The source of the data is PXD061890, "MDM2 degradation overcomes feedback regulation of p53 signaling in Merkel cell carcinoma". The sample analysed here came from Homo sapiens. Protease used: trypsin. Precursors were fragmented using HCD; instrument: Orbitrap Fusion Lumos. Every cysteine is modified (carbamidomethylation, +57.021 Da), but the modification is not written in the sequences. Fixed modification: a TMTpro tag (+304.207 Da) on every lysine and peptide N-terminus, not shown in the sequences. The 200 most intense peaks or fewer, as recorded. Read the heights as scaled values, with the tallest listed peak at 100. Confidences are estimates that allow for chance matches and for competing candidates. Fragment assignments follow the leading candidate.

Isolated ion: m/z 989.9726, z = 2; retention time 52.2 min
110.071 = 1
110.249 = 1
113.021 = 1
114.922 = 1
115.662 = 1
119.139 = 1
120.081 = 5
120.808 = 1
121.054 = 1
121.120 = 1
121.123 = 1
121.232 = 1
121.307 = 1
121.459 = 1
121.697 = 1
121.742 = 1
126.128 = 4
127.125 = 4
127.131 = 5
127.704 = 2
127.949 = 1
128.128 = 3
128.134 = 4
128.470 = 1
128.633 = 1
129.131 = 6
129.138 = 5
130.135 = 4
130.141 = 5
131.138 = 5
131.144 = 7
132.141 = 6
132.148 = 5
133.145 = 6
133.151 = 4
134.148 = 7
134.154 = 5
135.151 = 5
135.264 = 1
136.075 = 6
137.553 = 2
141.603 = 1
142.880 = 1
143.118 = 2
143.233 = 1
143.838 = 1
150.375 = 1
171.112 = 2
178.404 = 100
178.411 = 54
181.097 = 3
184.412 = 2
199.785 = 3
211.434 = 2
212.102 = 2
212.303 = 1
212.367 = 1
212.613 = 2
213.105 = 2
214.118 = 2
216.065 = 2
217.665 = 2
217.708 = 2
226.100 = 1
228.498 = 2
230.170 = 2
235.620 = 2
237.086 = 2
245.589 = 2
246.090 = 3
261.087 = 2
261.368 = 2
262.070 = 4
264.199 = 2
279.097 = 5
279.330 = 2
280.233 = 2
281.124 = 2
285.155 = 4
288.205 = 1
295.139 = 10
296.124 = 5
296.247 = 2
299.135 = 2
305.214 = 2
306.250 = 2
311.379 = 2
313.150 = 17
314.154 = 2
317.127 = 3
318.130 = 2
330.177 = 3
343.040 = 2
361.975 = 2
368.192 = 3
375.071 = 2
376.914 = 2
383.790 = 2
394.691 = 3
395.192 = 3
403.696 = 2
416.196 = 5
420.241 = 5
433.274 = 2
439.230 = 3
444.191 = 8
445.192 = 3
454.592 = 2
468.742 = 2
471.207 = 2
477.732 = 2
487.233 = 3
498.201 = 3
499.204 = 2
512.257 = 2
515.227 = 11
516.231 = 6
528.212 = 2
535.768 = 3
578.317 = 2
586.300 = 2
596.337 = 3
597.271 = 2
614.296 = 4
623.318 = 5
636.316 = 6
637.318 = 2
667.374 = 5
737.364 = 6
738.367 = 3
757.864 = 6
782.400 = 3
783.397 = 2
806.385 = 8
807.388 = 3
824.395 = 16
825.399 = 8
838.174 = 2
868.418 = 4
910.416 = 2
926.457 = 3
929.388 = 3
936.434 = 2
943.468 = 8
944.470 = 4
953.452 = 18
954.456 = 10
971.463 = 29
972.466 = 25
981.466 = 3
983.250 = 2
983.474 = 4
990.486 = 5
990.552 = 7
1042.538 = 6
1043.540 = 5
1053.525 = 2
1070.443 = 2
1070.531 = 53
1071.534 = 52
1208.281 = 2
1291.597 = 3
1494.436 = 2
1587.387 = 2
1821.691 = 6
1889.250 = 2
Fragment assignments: 120.08 imm F; 126.13 tag reporter; 127.13 tag reporter; 127.13 tag reporter; 128.13 tag reporter; 128.13 tag reporter; 129.13 tag reporter; 129.14 tag reporter; 130.14 tag reporter; 130.14 tag reporter; 131.14 tag reporter; 131.14 tag reporter; 132.14 tag reporter; 132.15 tag reporter; 133.15 tag reporter; 133.15 tag reporter; 134.15 tag reporter; 134.15 tag reporter; 135.15 tag reporter; 136.08 imm Y; 279.10 y2-17; 285.16 int(AVN); 295.14 int(PTN-18); 296.12 y2; 305.21 whole tag; 313.15 int(PTN); 314.15 int(PTN)+i; 317.13 int(NMA); 318.13 int(SET); 416.20 int(NMAV); 420.24 b1; 444.19 int(PTNM); 445.19 int(PTNM)+i; 515.23 int(PTNMA); 516.23 int(PTNMA)+i; 597.27 y5; 614.30 int(PTNMAV); 636.32 b3; 637.32 b3+i; 737.36 b4; 738.37 b4+i; 806.39 b5-18; 807.39 b5-18+i; 824.40 b5; 825.40 b5+i; 943.47 a6; 944.47 a6+i; 953.45 b6-18; 954.46 b6-18+i; 971.46 b6; 972.47 b6+i; 981.47 parent-17^2; 1042.54 a7; 1043.54 a7+i; 1070.53 b7; 1071.53 b7+i
Best candidate: DSETSFVPTNMAVNY (prob. 99%)
Elemental formula: C80[13C]7H132N18[15N]2O30S
Calculated mass: 1977.9314 Da
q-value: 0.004
Protein: Splicing factor C9orf78 (C9orf78, Q9NZ63)
Residues: 207-221
Taxon: Homo sapiens
Observed mass: 1977.931 Da
Termini: one end was not made by the enzyme